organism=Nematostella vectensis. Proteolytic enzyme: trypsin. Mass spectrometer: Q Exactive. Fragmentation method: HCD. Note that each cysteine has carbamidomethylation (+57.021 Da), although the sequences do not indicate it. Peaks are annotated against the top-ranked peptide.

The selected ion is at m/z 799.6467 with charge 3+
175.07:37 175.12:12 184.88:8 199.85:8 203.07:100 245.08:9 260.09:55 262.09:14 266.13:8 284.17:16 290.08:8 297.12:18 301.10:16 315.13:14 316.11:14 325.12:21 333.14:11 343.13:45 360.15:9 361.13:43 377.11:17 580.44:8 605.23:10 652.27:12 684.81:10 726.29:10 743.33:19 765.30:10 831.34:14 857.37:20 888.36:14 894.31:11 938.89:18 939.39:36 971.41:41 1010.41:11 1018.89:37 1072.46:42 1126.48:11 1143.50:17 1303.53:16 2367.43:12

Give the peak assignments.
a2	175.07
b2	203.07
internal DE	245.08
b3	260.09
internal TC	262.09
internal QH	266.13
y2	284.17
internal EC	290.08
a4	333.14
b4-H2O	343.13
b4	361.13
internal CTD	377.11
y11++	652.27
y6	743.33
y13-H2O++	765.30
y7	857.37
y15++	888.36
y16++	938.89
y16++ M+1	939.39
y8	971.41
y17++	1018.89
y9	1072.46
y10	1143.50
y11	1303.53

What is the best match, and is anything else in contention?
1. SDGTCTDIDECATNNGNCQHK [99%]

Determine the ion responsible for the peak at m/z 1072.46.
That peak, m/z 1072.46, is y9: the last 9 residues (TNNGNCQHK), charge 1+.

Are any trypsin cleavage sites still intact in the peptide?
There are none.

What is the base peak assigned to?
m/z 203.07: b2, the first 2 residues (SD), charge 1+.